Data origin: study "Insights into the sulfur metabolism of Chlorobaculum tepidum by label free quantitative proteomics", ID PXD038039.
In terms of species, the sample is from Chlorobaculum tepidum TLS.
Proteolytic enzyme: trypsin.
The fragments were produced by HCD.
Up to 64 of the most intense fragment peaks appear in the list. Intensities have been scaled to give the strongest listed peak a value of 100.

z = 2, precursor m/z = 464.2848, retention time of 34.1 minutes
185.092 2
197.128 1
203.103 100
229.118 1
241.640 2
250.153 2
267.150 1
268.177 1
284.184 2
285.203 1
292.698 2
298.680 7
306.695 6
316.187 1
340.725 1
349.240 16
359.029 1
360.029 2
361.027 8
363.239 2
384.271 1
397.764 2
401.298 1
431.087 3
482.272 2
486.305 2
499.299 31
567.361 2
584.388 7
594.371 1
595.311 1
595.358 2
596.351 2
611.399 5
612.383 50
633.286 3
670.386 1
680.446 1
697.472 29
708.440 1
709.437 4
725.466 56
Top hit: KRVDIIPS, 99%
PTMs: none
Calculated mass: 926.5549 Da
Explained intensity: 81%
Protein's organism: Chlorobaculum tepidum
Measured neutral mass: 926.555 Da
Residues the ladder does not order: K1-R2, P7-S8
What each peak is:
| m/z | ion |
|---|---|
| 185.09 | y2-H2O |
| 203.10 | y2 |
| 229.12 | int(DI) |
| 241.64 | b4-NH3++ |
| 250.15 | b4++ |
| 268.18 | b2-NH3 |
| 285.20 | b2 |
| 306.70 | b5++ |
| 316.19 | y3 |
| 363.24 | b6++ |
| 384.27 | b3 |
| 482.27 | b4-NH3 |
| 499.30 | b4 |
| 584.39 | a5 |
| 594.37 | b5-H2O |
| 595.36 | b5-NH3 |
| 612.38 | b5 |
| 697.47 | a6 |
| 708.44 | b6-NH3 |
| 725.47 | b6 |